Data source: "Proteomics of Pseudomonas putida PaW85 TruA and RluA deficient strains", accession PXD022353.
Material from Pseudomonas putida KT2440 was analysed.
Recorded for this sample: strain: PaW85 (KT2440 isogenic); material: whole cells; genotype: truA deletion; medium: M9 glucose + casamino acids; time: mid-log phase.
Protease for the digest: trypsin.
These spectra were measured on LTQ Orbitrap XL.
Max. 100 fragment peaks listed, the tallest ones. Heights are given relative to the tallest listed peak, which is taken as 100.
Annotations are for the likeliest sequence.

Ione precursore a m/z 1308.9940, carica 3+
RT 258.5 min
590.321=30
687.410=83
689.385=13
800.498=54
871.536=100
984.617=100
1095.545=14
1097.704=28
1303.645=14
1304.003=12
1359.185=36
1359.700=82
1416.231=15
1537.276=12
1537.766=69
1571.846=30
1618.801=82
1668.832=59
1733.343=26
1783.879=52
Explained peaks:
m/z 687.41: y6+
m/z 800.50: y7+ +L
m/z 871.54: y8+ +A
m/z 984.62: y9+ +L
m/z 1097.70: y10+ +I
m/z 1571.85: y14+
m/z 1359.19: y24++
m/z 1537.28: y27++ +NEI
m/z 1618.80: y28++ +Y
m/z 590.32: b5+
m/z 689.39: b6+ +V
m/z 1095.55: b9+ +YNE
Suggested sequence: VFLTEVYNEIGGRQENLDEFTDEEILALANNLKK (probable)
Molecular formula: C174H274N44O59; Theoretical neutral mass: 3923.9793 Da; Precursor mass error: -4.9 ppm; Source protein: DNA-directed RNA polymerase subunit beta (rpoB, Q88QP2); Taxon: Pseudomonas putida